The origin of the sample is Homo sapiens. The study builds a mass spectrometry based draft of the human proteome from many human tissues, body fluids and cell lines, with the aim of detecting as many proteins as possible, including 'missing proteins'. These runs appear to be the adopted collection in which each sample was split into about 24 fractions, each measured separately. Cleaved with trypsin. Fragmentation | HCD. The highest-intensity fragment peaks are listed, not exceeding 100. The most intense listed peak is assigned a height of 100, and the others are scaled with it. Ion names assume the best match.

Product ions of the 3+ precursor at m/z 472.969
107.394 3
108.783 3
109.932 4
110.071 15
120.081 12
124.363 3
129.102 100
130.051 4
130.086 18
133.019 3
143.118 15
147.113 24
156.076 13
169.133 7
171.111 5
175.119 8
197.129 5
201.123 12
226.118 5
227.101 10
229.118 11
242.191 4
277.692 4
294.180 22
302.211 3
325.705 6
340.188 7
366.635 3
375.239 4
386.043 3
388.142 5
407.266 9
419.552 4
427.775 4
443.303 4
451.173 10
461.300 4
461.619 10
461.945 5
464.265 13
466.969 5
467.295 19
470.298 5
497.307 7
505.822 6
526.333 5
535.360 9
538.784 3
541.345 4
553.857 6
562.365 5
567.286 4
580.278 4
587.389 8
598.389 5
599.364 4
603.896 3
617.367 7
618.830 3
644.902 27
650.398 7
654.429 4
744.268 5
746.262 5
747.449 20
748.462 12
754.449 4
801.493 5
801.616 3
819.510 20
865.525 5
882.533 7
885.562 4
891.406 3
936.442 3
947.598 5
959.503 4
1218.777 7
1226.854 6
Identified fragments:
m/z 120.081: F immonium
m/z 129.102: y1-H2O+
m/z 130.086: y1-NH3+
m/z 147.113: y1+
m/z 226.118: b2-H2O+
m/z 227.101: b2-NH3+
m/z 294.180: y2+
m/z 340.188: b3-NH3+
m/z 407.266: y3+
m/z 466.969: p-H2O+++
m/z 467.295: p-NH3+++
m/z 470.298: b4+
m/z 497.307: b9-NH3++
m/z 505.822: b9++
m/z 535.360: y4+
m/z 553.857: b10-NH3++
m/z 562.365: b10++
m/z 587.389: y10++
m/z 598.389: b5+
m/z 644.902: y11++
m/z 748.462: y6+
m/z 819.510: y7+
m/z 865.525: b8-NH3+
m/z 882.533: b8+
m/z 947.598: y8+
Leading candidate: KDLLKANVKIFK - very high
Mods: none
Molecular formula: C67H117N17O16
Monoisotopic mass: 1415.8864 Da
Intensity explained: 53%
Backbone bonds with an ion: 9 of 11
Organism: Homo sapiens
Neutral mass: 1415.885 Da